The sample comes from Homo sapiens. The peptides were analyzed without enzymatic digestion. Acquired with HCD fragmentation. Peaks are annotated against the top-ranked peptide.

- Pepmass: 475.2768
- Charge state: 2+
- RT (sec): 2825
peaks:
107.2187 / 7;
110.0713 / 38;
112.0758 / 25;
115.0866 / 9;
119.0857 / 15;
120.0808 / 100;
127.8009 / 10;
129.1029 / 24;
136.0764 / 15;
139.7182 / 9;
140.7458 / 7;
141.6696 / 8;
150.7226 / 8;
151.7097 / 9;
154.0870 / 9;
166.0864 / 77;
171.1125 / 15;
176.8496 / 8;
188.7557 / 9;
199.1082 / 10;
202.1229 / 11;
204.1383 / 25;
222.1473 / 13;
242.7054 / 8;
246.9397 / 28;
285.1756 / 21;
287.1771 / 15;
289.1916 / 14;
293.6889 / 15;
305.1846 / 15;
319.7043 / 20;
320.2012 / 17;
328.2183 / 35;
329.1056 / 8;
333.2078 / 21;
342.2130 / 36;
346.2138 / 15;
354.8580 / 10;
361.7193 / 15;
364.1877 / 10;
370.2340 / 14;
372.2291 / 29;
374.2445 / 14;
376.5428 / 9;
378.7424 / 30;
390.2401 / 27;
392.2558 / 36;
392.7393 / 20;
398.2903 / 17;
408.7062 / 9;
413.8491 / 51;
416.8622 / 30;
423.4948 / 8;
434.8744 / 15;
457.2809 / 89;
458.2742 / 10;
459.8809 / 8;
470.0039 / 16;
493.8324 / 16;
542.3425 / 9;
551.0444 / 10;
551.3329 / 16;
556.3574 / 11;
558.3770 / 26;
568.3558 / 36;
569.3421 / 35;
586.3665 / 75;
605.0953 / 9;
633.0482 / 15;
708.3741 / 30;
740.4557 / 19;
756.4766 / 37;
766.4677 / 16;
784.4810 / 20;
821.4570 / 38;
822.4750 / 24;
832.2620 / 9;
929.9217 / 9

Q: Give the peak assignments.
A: 166.0864 y1 +F | 364.1877 y3 +PT | 708.3741 y6 +RTS | 821.4570 y7 +I | 398.2903 b3 +KIR | 586.3665 b5 +TS | 293.6889 b5++ | 342.2130 b6++ +P | 784.4810 b7 +T | 392.7393 b7++ | 568.3558 b5-H2O | 569.3421 b5-NH3 | 285.1756 b5-NH3++ | 333.2078 b6-H2O++ | 766.4677 b7-H2O | 558.3770 a5 | 756.4766 a7 | 458.2742 IRTS internal | 120.0808 immonium F

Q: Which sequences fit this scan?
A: KIRTSPTF - secure, 98%